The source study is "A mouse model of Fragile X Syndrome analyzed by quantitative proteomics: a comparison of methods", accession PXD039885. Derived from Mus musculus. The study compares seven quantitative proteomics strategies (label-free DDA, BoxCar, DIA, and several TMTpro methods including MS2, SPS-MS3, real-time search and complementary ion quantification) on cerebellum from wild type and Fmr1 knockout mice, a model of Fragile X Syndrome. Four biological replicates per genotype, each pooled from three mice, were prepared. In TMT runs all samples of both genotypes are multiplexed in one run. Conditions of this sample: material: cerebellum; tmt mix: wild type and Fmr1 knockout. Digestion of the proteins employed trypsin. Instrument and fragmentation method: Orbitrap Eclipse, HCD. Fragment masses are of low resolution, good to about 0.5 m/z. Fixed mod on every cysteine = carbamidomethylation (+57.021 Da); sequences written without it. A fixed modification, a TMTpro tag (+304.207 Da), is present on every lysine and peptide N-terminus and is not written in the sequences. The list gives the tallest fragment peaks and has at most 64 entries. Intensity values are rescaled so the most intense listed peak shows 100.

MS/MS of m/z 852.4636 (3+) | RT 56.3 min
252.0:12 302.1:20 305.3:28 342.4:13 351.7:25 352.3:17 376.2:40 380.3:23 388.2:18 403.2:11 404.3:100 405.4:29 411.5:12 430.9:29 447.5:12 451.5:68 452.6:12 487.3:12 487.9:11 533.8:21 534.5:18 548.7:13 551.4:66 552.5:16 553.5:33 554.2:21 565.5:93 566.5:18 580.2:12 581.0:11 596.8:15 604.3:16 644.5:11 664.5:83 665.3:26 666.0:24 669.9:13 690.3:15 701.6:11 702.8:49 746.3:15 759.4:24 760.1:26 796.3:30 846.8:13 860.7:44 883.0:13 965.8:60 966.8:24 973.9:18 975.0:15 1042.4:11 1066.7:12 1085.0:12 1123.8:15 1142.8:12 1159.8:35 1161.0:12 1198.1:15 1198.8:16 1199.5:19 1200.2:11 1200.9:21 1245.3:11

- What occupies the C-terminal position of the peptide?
  Lysine, i.e. K.

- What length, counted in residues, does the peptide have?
  Residues: 18.

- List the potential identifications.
  VFLWDTGSSVGEITGHNK
Probability: 0.99
Alternative assignments: none found

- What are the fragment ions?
  404.3: b1
565.5: y2
664.5: b3
451.5: y1
551.4: b2
965.8: b5
702.8: y3
860.7: y5
376.2: a1
1159.8: y8
796.3: y13²⁺
405.4: b1 isotope
430.9: y5²⁺
665.3: b3 isotope
966.8: b5 isotope
759.4: y4
380.3: y4²⁺
973.9: y6
566.5: y2 isotope
552.5: b2 isotope
1123.8: b7
846.8: prec-H2O³⁺
1142.8: y8-NH3
1161.0: y8 isotope
452.6: y1 isotope
1066.7: b6

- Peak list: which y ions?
  y1, y2, y3, y4, y5, y6, y8 and y13.

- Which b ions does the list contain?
  b1, b2, b3, b5, b6 and b7.

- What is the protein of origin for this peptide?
  WD repeat-containing protein 1 (Wdr1, O88342), residues 130 to 147.